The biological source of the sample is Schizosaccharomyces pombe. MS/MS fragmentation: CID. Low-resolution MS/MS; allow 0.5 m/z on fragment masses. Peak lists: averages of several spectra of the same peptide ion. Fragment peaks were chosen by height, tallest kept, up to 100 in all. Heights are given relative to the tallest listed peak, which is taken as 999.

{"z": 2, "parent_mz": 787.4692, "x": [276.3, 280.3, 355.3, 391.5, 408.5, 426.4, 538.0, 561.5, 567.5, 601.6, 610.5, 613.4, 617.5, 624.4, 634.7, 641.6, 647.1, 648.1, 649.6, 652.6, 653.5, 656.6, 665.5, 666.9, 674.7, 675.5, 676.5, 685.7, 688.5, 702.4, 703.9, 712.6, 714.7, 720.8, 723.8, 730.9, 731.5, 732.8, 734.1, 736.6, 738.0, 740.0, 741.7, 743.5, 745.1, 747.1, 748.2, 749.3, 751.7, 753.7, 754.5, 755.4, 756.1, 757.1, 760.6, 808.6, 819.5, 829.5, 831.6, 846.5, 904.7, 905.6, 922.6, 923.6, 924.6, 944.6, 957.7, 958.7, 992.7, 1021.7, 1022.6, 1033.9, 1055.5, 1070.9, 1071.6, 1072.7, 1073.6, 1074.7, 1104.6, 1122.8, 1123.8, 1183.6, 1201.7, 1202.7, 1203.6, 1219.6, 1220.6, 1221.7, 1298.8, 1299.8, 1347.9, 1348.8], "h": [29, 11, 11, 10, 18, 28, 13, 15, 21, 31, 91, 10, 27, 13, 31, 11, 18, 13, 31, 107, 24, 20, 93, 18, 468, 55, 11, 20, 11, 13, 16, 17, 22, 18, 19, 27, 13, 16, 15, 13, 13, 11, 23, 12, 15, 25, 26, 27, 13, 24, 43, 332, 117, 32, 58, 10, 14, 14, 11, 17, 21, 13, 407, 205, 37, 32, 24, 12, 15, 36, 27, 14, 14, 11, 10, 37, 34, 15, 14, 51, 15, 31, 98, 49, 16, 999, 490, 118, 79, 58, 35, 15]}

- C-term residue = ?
  K = lysine.

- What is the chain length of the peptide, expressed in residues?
  14 residues long.

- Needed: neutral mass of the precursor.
  The m/z less the proton mass (1.00728), all multiplied by 2, is 1572.924 Da.

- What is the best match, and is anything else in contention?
  IIKPTVPAHLLDEK
Certainty: confident

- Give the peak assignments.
  276.3 (y2); 617.5 (y5); 754.5 (y6); 922.6 (y8); 1021.7 (y9); 1122.8 (y10); 1219.6 (y11); 610.5 (y11^2); 1347.9 (y12); 674.7 (y12^2); 652.6 (b6); 957.7 (b9); 1298.8 (b12); 904.7 (y8-H2O); 1201.7 (y11-H2O); 665.5 (y12-H2O^2); 653.5 (b6+i); 923.6 (y8+i); 958.7 (b9+i); 1022.6 (y9+i); 1123.8 (y10+i); 1220.6 (y11+i); 1299.8 (b12+i); 1348.8 (y12+i)

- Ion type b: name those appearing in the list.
  b6, b9 and b12.